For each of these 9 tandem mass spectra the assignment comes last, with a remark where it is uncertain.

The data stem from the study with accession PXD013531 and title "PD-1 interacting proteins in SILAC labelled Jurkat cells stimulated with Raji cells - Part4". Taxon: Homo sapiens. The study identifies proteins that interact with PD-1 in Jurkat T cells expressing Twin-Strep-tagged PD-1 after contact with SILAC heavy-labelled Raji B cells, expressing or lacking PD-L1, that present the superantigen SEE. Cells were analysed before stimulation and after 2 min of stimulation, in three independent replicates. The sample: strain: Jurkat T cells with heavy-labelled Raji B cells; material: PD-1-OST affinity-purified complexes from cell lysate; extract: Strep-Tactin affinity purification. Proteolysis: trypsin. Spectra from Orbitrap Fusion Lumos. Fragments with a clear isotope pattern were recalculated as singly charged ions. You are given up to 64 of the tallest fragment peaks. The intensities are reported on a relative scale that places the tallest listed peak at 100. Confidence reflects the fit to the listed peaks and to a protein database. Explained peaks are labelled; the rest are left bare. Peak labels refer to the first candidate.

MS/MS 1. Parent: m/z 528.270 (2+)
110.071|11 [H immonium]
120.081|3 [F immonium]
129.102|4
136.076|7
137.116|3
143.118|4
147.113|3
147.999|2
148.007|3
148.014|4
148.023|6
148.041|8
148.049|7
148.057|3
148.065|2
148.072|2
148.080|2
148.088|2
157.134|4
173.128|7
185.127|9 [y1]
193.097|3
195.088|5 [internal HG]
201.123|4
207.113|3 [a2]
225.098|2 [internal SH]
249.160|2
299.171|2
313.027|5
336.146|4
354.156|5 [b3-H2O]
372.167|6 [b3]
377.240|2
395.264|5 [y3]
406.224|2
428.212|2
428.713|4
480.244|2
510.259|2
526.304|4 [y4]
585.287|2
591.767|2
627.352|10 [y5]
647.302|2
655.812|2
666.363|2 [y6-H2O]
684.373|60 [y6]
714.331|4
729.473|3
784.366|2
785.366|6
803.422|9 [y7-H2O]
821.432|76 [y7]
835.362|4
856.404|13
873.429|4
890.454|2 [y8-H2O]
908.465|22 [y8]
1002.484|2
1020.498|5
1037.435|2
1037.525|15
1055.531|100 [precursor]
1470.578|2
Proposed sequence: FSHGTMPLR(+10), 99%

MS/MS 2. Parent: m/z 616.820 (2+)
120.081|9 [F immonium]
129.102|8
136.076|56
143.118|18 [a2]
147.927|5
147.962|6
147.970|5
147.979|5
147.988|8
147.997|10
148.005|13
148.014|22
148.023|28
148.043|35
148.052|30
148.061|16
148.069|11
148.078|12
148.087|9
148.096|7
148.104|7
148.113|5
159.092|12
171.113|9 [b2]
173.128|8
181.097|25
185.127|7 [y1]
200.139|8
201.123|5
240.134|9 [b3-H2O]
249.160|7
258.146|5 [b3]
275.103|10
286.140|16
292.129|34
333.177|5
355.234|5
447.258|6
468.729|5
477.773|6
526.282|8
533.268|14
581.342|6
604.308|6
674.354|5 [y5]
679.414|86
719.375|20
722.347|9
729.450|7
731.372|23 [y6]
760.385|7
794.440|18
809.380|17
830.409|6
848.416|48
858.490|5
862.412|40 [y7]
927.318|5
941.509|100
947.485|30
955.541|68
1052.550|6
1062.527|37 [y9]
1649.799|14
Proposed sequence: AVSIMGNEVFR(+10), 90%

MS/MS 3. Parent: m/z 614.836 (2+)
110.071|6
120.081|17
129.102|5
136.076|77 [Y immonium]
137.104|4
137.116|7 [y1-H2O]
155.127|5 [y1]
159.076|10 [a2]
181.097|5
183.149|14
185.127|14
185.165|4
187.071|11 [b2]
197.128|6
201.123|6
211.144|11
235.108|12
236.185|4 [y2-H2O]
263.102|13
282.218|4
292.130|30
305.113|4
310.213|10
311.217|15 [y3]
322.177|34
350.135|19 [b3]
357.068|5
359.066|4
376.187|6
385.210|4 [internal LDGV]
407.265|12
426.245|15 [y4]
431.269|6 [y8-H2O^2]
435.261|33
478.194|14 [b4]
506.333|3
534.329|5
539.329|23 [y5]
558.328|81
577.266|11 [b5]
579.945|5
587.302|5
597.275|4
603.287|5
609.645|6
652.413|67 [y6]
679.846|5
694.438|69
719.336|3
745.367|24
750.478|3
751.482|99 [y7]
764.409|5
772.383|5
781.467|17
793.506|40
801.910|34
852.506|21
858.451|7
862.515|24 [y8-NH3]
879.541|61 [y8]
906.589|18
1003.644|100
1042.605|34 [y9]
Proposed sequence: DAYQVILDGVK(+8), 99%

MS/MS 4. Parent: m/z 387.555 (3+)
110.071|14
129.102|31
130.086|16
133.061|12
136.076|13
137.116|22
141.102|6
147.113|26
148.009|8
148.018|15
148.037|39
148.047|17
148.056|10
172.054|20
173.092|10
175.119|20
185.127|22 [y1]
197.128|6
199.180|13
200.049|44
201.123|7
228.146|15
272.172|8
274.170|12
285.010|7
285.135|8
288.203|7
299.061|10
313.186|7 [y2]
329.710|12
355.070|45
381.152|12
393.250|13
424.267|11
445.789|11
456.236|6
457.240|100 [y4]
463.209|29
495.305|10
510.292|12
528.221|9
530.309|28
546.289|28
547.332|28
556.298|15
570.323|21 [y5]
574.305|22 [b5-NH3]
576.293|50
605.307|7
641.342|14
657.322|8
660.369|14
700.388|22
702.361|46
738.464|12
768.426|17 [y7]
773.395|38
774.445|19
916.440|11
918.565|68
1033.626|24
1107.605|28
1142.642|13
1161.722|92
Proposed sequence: QQK(+8)PTLSGQR(+10), 60%

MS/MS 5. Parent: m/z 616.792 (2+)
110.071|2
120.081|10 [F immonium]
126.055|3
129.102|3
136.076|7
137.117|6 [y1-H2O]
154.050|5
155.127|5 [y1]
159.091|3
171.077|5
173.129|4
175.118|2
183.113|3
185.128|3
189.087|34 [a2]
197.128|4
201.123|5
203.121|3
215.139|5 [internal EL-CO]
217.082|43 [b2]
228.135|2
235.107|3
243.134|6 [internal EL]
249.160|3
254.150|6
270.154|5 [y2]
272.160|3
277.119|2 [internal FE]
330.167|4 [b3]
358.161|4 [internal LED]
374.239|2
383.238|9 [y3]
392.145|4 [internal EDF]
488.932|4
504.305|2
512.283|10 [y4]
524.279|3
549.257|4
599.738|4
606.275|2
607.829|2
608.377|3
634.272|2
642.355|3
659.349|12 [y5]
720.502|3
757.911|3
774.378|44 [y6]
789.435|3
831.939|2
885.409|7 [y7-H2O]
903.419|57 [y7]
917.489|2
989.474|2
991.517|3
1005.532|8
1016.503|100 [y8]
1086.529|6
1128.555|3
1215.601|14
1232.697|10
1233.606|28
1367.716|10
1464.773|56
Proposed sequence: SELEDFELDK(+8), 99%

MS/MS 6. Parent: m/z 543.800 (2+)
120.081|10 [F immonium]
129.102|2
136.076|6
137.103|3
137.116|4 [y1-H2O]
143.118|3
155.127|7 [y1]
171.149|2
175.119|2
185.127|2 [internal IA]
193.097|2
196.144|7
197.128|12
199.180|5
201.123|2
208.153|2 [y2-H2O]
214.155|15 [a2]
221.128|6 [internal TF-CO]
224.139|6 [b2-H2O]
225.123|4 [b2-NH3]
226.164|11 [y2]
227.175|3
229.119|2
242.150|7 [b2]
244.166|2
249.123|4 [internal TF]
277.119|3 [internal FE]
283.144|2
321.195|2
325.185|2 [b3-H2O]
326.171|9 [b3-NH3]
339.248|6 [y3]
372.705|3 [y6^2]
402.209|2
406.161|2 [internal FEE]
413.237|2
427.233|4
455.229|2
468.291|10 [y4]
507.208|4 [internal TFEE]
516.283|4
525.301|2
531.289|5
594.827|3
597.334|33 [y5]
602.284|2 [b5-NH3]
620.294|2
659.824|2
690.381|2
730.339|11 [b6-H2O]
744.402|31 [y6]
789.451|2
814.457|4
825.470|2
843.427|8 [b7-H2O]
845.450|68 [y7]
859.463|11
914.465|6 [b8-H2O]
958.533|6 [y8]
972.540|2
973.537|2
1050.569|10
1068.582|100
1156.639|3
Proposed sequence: QLTFEEIAK(+8), 99%

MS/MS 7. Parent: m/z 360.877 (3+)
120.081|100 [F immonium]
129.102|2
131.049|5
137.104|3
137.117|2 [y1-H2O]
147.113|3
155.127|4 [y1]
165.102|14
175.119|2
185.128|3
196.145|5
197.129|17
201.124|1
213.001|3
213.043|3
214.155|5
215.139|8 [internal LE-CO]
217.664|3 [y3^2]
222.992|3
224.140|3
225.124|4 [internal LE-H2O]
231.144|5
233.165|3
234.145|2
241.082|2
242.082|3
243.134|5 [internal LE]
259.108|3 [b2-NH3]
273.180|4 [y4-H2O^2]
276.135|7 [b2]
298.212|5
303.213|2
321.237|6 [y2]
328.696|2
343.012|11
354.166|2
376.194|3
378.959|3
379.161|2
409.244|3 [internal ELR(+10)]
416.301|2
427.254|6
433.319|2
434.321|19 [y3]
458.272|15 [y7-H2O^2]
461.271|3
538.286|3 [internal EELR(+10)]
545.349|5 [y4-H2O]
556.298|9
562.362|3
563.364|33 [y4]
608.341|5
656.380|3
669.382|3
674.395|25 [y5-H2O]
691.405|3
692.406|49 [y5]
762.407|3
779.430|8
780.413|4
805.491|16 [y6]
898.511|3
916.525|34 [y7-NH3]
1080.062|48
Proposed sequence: FQLEELR(+10)K(+8), 99%

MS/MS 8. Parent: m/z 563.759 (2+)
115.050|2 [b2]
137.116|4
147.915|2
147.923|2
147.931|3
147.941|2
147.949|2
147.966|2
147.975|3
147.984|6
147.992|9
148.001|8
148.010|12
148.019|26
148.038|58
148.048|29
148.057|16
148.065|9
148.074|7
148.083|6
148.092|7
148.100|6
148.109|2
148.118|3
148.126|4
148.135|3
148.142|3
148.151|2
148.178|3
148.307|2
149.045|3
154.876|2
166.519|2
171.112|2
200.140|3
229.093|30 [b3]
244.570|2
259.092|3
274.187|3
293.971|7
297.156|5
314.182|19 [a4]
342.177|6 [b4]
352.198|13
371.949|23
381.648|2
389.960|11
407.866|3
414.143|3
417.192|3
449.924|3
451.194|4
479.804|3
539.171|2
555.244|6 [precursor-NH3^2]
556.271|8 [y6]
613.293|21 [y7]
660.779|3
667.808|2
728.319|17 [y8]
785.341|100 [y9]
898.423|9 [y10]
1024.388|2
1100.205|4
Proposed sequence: GGNIGDGGGAADR(+10), 99%

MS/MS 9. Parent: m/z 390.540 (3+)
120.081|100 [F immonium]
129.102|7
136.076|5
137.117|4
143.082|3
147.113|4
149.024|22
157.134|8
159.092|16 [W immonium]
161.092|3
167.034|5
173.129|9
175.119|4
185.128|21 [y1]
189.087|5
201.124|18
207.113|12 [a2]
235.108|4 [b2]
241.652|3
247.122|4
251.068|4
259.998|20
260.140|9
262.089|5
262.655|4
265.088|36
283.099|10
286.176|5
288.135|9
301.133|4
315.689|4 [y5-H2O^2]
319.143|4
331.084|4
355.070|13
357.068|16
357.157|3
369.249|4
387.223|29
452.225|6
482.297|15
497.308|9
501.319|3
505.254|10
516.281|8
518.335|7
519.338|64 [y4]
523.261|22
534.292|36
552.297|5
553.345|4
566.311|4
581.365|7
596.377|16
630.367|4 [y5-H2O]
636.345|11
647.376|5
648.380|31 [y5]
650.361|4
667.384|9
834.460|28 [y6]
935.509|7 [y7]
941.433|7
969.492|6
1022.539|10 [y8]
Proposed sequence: FSTWEPTK(+8)R(+10), 99%